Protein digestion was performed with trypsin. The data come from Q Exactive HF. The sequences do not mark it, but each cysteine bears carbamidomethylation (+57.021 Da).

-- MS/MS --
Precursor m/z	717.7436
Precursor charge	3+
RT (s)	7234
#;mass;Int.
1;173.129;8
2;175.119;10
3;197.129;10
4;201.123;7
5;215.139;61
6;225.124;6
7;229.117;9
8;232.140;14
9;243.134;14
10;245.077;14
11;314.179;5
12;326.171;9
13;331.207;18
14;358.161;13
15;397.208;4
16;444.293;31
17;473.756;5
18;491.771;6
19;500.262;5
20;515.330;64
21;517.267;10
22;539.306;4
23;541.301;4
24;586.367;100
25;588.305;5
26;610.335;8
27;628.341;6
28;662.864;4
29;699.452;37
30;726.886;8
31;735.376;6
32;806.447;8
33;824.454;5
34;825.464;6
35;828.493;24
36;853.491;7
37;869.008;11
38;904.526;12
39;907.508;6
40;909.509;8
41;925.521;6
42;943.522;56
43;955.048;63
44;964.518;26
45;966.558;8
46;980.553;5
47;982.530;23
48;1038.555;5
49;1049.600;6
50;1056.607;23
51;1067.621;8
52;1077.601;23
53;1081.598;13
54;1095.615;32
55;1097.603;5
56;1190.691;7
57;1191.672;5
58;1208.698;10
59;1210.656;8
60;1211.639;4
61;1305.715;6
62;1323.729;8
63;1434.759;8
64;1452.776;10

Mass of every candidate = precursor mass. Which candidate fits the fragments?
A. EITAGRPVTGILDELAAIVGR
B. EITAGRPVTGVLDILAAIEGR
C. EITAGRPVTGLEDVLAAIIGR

It is A, EITAGRPVTGILDELAAIVGR. Match counts for b and y ions: 22 for A, 13 for B and 13 for C.

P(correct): 0.99
Labelled peaks: 175.12 y1, 232.14 y2, 331.21 y3, 444.29 y4, 515.33 y5, 586.37 y6, 699.45 y7, 828.49 y8, 943.52 y9, 1056.61 y10, 869.01 y17^2+, 904.53 y18^2+, 955.05 y19^2+, 243.13 b2, 628.34 b6, 982.53 b10, 491.77 b10^2+, 1095.62 b11, 1208.70 b12, 1323.73 b13, 1452.78 b14, 726.89 b14^2+, 314.18 y3-NH3, 225.12 b2-H2O, 326.17 b3-H2O, 397.21 b4-H2O, 610.34 b6-H2O, 806.45 b8-H2O, 907.51 b9-H2O, 964.52 b10-H2O, 1077.60 b11-H2O, 539.31 b11-H2O^2+, 1190.69 b12-H2O, 1191.67 b12-NH3, 1305.72 b13-H2O, 1434.76 b14-H2O, 215.14 a2, 1067.62 a11, 173.13 VT-CO internal, 197.13 PV internal, 201.12 VT internal, 229.12 LD internal, 245.08 DE internal, 358.16 LDE internal